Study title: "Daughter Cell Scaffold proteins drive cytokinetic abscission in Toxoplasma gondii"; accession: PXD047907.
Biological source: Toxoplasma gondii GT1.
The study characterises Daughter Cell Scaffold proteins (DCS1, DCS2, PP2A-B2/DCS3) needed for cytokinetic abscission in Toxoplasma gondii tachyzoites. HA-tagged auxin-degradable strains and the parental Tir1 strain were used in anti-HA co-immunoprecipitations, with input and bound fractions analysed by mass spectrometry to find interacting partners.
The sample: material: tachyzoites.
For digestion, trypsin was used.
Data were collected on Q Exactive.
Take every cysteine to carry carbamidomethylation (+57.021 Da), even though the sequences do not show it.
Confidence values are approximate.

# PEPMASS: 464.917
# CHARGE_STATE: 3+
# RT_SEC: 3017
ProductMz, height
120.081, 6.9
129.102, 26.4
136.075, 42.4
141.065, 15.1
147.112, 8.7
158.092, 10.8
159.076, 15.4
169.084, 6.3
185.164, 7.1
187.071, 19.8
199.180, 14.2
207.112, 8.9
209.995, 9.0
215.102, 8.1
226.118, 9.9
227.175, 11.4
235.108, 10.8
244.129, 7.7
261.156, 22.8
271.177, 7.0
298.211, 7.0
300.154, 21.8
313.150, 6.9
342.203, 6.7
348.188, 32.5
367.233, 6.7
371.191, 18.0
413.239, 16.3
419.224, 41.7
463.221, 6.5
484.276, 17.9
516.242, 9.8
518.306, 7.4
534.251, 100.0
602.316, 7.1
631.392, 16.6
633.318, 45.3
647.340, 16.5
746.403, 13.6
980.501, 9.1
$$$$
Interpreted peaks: 534.25 y5; 633.32 y6; 136.08 imm(Y); 419.22 y4; 348.19 y3; 129.10 y1-18; 261.16 y2; 300.15 b3; 187.07 b2; 484.28 b5; 647.34 b6; 413.24 b4; 159.08 a2; 199.18 internal-LI-28; 746.40 y7; 227.18 internal-LI; 235.11 internal-AY; 516.24 y5-18; 980.50 y9; 207.11 internal-AY-28; 147.11 y1; 215.10 internal-VD; 244.13 y2-17; 298.21 internal-LIA; 342.20 internal-DLI
Peptide: ADLIAYLVDASNK (almost certain, 99%)
Intensity explained: 79%; Bonds covered: 11 of 12; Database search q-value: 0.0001